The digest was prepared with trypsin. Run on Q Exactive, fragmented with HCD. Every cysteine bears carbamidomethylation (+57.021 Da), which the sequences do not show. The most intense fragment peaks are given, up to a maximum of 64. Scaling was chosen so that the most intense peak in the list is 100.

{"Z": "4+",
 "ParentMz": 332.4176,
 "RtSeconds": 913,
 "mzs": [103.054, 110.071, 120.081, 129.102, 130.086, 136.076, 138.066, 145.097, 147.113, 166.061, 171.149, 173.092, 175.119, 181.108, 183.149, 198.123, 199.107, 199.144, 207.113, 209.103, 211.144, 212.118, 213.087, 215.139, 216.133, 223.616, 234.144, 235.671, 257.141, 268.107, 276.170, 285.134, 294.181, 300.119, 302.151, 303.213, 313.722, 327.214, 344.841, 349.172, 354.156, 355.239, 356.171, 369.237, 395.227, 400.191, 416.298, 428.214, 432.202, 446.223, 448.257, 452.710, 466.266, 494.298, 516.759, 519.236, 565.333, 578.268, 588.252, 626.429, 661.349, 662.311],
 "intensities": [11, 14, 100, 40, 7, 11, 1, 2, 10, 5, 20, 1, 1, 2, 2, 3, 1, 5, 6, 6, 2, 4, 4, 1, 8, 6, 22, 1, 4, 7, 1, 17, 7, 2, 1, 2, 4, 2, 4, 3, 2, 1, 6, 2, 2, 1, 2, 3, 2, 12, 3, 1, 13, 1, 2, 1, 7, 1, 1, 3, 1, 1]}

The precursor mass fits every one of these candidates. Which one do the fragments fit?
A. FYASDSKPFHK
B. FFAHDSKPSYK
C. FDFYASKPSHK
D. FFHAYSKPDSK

D, i.e. FFHAYSKPDSK. Matches (b and y ions) = 2 for A, 4 for B, 1 for C and 9 for D.

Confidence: 0.99
Assigned peaks: 110.071 -> H immonium | 120.081 -> F immonium | 129.102 -> y1-H2O | 130.086 -> y1-NH3 | 136.076 -> Y immonium | 147.113 -> y1 | 181.108 -> int(HA-CO) | 209.103 -> int(HA) | 213.087 -> int(PD) | 216.133 -> y2-H2O | 223.616 -> y4(2+) | 234.144 -> y2 | 257.141 -> int(FH-CO) | 285.134 -> int(FH) | 300.119 -> int(PDS) | 344.841 -> y9(3+) | 349.172 -> y3 | 356.171 -> int(FHA) | 428.214 -> y4-H2O | 432.202 -> b3 | 446.223 -> y4 | 516.759 -> y9(2+) | 519.236 -> int(FHAY) | 661.349 -> y6